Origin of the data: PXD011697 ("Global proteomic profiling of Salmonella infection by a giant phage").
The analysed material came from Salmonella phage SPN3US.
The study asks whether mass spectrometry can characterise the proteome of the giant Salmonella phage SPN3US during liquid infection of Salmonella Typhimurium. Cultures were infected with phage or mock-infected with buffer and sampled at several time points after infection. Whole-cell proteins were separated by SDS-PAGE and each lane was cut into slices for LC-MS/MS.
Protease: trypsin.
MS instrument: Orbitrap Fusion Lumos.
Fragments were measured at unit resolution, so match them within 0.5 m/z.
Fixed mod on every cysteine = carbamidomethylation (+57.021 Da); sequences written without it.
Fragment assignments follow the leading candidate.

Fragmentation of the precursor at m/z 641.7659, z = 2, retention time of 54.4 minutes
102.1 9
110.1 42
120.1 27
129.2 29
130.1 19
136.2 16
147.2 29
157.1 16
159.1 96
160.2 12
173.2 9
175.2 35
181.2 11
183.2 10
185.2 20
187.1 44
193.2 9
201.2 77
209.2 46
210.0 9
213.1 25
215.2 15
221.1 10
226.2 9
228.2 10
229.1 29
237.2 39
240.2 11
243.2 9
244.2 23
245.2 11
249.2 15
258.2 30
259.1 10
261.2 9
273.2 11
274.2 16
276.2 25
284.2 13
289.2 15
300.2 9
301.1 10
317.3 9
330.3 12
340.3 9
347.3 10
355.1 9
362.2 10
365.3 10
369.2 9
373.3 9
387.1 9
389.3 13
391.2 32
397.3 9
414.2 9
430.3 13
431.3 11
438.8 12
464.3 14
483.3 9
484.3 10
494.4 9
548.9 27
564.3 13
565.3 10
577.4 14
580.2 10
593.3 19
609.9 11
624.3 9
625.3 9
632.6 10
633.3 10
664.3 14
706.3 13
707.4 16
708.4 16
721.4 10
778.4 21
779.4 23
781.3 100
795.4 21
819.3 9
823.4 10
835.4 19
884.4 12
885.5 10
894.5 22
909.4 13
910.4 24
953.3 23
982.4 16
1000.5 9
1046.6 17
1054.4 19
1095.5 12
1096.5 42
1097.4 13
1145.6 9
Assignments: no assignments
Sequence: no peptide assigned
Neutral mass: 1281.517 Da